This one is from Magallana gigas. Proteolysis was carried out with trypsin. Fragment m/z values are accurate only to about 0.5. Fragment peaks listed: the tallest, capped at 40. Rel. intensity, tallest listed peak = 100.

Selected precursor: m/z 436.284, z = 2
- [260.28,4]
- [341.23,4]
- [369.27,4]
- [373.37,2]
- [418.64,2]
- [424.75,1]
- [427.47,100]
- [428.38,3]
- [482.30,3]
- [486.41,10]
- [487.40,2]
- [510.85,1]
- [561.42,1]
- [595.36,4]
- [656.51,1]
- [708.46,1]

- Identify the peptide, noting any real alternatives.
  QSGILIIK (very strong)

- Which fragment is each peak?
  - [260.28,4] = y2
- [341.23,4] = unassigned
- [369.27,4] = b4-NH3
- [373.37,2] = y3
- [418.64,2] = unassigned
- [424.75,1] = unassigned
- [427.47,100] = p-H2O²⁺
- [428.38,3] = unassigned
- [482.30,3] = b5-NH3
- [486.41,10] = y4
- [487.40,2] = y4 13C
- [510.85,1] = unassigned
- [561.42,1] = unassigned
- [595.36,4] = b6-NH3
- [656.51,1] = unassigned
- [708.46,1] = unassigned

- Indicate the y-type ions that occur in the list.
  y2, y3 and y4.

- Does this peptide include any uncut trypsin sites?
  None.

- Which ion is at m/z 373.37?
  m/z 373.37 is assigned as y3, that is, the last 3 residues (IIK), charge 1+.